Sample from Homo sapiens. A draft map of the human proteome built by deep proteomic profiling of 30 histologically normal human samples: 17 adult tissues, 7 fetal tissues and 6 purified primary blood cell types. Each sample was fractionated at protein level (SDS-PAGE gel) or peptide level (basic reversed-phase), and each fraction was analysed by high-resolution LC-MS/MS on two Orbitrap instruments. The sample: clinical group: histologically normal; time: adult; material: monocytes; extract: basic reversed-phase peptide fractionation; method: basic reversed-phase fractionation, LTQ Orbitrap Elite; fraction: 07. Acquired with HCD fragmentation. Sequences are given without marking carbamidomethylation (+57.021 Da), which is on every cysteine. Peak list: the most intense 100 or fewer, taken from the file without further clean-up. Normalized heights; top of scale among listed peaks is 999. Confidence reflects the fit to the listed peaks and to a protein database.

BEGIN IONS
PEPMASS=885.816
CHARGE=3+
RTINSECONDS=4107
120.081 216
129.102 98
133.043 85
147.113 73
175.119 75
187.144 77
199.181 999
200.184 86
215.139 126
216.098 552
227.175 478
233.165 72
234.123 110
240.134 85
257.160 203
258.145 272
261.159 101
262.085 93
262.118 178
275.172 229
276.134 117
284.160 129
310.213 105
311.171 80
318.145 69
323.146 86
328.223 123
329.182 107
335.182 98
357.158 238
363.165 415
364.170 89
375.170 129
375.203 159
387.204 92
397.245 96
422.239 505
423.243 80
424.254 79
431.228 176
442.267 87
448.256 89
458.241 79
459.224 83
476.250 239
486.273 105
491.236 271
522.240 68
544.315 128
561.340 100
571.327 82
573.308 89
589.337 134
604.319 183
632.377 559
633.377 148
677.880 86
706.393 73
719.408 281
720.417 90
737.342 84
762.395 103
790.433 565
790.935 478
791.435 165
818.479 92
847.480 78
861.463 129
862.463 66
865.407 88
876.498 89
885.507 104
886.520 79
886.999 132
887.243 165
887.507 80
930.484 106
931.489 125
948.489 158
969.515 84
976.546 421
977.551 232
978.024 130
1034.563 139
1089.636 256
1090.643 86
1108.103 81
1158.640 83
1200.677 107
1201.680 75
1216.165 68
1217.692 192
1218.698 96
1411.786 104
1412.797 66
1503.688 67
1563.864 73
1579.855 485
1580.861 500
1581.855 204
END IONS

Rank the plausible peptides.
1) LLTNFLCTLPAGHQIGTVSPLFQK | 0.99

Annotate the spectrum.
120.081: F immonium
129.102: y1-H2O
133.043: C(cam) immonium
147.113: y1
187.144: int(LT-CO)
199.181: a2
200.184: a2 M+1
215.139: int(LT)
216.098: int(TN)
227.175: b2
233.165: int(FL-CO)
234.123: int(NF-CO)
257.160: y2-H2O
258.145: y2-NH3
261.159: int(FL)
262.085: int(CT)
262.118: int(NF)
275.172: y2
276.134: int(FQ)
284.160: int(VSP)
310.213: b3-H2O
311.171: int(LTN-H2O)
323.146: int(GHQ)
328.223: b3
329.182: int(LTN)
357.158: int(LCT-H2O)
363.165: int(TNF)
364.170: int(TNF) M+1
375.170: int(LCT)
375.203: int(NFL)
397.245: int(VSPL)
422.239: y3
423.243: y3 M+1
424.254: b4-H2O
442.267: b4
476.250: int(LTNF)
486.273: int(PLFQ)
491.236: int(PAGHQ)
522.240: int(FLCT)
561.340: a5
571.327: b5-H2O
589.337: b5
604.319: int(PAGHQI)
632.377: y5
633.377: y5 M+1
677.880: y12 2+
706.393: y13 2+
719.408: y6
720.417: y6 M+1
790.433: y15 2+
790.935: y15 2+ M+1
791.435: y15 2+ M+2
818.479: y7
976.546: y9
977.551: y9 M+1
1089.636: y10
1090.643: y10 M+1
1200.677: y11-NH3
1201.680: y11-NH3 M+1
1217.692: y11
1218.698: y11 M+1
1411.786: y13
1412.797: y13 M+1
1579.855: y15
1580.861: y15 M+1
1581.855: y15 M+2

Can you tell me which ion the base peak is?
m/z 199.181 is due to a2, that is, the first 2 residues (LL), charge 1+, minus CO.

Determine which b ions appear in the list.
b2, b3, b4 and b5.